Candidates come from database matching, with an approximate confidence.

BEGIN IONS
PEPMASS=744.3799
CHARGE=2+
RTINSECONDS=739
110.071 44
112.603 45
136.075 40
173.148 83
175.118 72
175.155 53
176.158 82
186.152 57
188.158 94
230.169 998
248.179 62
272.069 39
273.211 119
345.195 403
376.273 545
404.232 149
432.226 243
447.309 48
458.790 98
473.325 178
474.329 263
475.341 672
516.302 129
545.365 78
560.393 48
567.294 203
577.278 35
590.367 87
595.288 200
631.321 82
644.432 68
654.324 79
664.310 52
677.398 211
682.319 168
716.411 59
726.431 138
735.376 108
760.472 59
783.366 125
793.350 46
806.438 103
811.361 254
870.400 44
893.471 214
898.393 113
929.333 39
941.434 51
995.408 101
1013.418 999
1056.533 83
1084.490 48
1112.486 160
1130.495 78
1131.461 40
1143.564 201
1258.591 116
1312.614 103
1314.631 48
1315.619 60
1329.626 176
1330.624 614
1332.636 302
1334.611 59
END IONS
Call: [TMT6plex]-DSYSESDVK[TMT6plex] (99%)
Modifications: a TMT 6/10/11-plex tag on the N-terminus and a TMT 6/10/11-plex tag on K9
Elemental formula: C58[13C]8H104N12[15N]2O24
Matched intensity: 64%
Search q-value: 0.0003
Residues whose order the peaks leave open: none
Identified fragments: 376.273 [y1], 475.341 [y2], 590.367 [y3], 677.398 [y4], 806.438 [y5], 893.471 [y6], 1056.533 [y7], 1143.564 [y8], 345.195 [b1], 432.226 [b2], 595.288 [b3], 682.319 [b4], 811.361 [b5], 898.393 [b6], 1013.418 [b7], 1112.486 [b8], 577.278 [b3-H2O], 664.310 [b4-H2O], 793.350 [b5-H2O], 995.408 [b7-H2O], 404.232 [a2], 567.294 [a3], 654.324 [a4], 783.366 [a5], 870.400 [a6], 1084.490 [a8], 735.376 [prec-H2O++], 136.075 [imm(Y)], 230.169 [cleaved tag]

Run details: They suggest casein labelled with tandem mass tags (TMT) and measured in four runs, possibly as a method or standard test. Peptides were generated by digestion with trypsin. Fragmentation: HCD.